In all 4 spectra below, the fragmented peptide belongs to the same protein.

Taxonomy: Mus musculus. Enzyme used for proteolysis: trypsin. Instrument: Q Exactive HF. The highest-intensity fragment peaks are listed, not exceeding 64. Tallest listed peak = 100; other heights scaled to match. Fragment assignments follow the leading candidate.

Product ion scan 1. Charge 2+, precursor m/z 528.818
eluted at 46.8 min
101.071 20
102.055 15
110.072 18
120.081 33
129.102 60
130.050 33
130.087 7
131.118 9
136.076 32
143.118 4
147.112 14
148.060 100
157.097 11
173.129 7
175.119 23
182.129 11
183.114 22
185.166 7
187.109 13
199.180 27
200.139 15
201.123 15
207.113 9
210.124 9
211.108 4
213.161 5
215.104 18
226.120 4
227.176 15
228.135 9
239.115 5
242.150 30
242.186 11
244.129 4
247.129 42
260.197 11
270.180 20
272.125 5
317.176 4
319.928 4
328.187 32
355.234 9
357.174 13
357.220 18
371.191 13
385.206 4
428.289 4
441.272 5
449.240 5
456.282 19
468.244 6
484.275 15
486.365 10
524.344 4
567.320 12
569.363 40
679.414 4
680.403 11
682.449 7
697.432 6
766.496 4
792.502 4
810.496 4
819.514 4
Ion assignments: 148.060 y1 +E; 247.129 y2 +V; 242.186 b2 +LK; 456.282 b4 +DV; 569.363 b5 +L; 682.449 b6 +L; 130.050 y1-H2O; 357.174 y3-H2O; 792.502 b7-H2O; 428.289 a4; 328.187 int(DVL); 355.234 int(LLQ); 441.272 int(DVLL); 101.071 immonium Q; 102.055 immonium E
Candidates:
1. LKDVLLQVE, probability 99%

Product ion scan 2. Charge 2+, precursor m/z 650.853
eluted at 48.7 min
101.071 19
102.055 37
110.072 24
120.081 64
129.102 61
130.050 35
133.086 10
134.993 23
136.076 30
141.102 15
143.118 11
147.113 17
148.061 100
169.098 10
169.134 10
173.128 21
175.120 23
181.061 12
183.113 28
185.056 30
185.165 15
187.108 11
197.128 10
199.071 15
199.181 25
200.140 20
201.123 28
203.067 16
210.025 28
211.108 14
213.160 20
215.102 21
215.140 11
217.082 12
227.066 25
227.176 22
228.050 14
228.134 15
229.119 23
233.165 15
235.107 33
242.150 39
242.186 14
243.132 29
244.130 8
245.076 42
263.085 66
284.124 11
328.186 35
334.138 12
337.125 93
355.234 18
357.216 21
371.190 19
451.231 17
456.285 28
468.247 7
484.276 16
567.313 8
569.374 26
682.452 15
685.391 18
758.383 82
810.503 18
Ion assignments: 148.061 y1 +E; 263.085 y2 +D; 242.186 b2 +LK; 357.216 b3 +D; 456.285 b4 +V; 569.374 b5 +L; 682.452 b6 +L; 810.503 b7 +Q; 130.050 y1-H2O; 245.076 y2-H2O; 328.186 int(DVL); 355.234 int(LLQ); 101.071 immonium Q; 102.055 immonium E
Candidates:
1. LKDVLLQVEDE, probability 99%

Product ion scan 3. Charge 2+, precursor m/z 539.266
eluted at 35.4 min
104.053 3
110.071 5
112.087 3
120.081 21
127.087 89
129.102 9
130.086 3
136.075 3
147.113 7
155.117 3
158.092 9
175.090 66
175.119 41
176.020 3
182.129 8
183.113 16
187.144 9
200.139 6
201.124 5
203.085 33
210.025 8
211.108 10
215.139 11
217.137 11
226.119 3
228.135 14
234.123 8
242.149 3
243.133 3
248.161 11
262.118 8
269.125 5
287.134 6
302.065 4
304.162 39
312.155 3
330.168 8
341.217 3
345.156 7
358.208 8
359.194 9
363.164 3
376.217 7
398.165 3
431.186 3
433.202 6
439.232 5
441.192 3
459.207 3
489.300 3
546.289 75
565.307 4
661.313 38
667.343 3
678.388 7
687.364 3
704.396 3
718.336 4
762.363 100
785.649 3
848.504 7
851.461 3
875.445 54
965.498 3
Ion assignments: 175.119 y1 +R; 304.162 y2 +E; 433.202 y3 +E; 546.289 y4 +L; 661.313 y5 +D; 762.363 y6 +T; 875.445 y7 +I; 203.085 b2 +AM; 158.092 y1-NH3; 287.134 y2-NH3; 175.090 a2; 187.144 int(IT-CO); 215.139 int(IT); 243.133 int(LE); 312.155 int(ITD-H2O); 330.168 int(ITD); 459.207 int(TDLE); 104.053 immonium M; 112.087 immonium R-NH3
Candidates:
1. AMITDLEER, probability 99%

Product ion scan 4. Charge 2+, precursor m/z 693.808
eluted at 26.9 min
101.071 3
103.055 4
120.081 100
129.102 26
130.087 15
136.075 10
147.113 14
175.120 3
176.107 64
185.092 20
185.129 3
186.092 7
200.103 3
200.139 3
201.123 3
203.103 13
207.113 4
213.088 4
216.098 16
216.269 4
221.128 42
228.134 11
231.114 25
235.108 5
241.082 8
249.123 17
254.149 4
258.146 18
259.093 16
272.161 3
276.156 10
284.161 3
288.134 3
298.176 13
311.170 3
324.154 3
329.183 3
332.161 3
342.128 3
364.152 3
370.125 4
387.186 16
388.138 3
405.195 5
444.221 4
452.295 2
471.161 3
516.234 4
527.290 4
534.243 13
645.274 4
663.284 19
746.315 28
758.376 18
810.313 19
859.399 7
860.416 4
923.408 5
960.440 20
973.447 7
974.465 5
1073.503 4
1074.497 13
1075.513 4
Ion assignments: 147.113 y1 +K; 276.156 y2 +E; 405.195 y3 +E; 534.243 y4 +E; 663.284 y5 +E; 810.313 y6 +M(ox); 923.408 y7 +L; 249.123 b2 +FT; 129.102 y1-H2O; 130.087 y1-NH3; 258.146 y2-H2O; 387.186 y3-H2O; 516.234 y4-H2O; 645.274 y5-H2O; 746.315 y6-CH4SO; 859.399 y7-CH4SO; 973.447 y8-CH4SO; 1074.497 y9-CH4SO; 231.114 b2-H2O; 332.161 b3-H2O; 221.128 a2; 185.092 int(TT-H2O); 200.139 int(NL-CO); 203.103 int(TT); 216.098 int(TN); 228.134 int(NL); 241.082 int(EE-H2O); 259.093 int(EE); 311.170 int(TNL-H2O); 329.183 int(TNL); 370.125 int(EEE-H2O); 388.138 int(EEE); 120.081 immonium F
Candidates:
1. FTTNLM(ox)EEEEK, probability 99%

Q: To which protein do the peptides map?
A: Myosin-9 (Myh9, Q8VDD5).